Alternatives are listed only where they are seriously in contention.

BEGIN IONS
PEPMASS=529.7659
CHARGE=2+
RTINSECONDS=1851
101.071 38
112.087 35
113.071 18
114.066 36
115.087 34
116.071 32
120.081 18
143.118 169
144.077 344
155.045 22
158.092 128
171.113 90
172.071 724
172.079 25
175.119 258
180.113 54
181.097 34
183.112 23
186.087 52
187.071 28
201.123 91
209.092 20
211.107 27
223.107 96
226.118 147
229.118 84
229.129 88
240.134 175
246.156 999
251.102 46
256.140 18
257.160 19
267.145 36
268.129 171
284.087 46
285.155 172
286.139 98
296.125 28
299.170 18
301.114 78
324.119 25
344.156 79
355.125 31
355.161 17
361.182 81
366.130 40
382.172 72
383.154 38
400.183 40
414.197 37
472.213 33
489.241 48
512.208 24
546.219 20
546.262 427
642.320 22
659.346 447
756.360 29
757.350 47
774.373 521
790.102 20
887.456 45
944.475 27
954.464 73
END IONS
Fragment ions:
  175.119 y1
  246.156 y2
  361.182 y3
  489.241 y4
  546.262 y5
  659.346 y6
  774.373 y7
  887.456 y8
  944.475 y9
  172.071 b2
  285.155 b3
  400.183 b4
  158.092 y1-NH3
  229.129 y2-NH3
  344.156 y3-NH3
  472.213 y4-NH3
  642.320 y6-NH3
  756.360 y7-H2O
  757.350 y7-NH3
  155.045 b2-NH3
  267.145 b3-H2O
  268.129 b3-NH3
  382.172 b4-H2O
  383.154 b4-NH3
  144.077 a2
  257.160 a3
  143.118 int GL-CO
  171.113 int GL
  186.087 int GQ
  187.071 int DA
  201.123 int LD-CO
  229.118 int LD
  286.139 int GLD
  299.170 int LGQ
  301.114 int GQD
  414.197 int DLGQ
  101.071 imm Q
  112.087 imm R-NH3
Potential peptides: {"NGLDLGQDAR": "99%"}
Modified residues: none
Calculated mass: 1057.5152 Da
Intensity explained: 84%

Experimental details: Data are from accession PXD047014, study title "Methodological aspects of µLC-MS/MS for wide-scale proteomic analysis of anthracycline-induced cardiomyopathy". Origin (species): Oryctolagus cuniculus. Sample conditions: strain: New Zealand White; material: left ventricular myocardium; tmt channels: daunorubicin-treated and saline control, 3 animals each. Enzyme: trypsin. MS2 spectra: HCD, acquired on Q Exactive.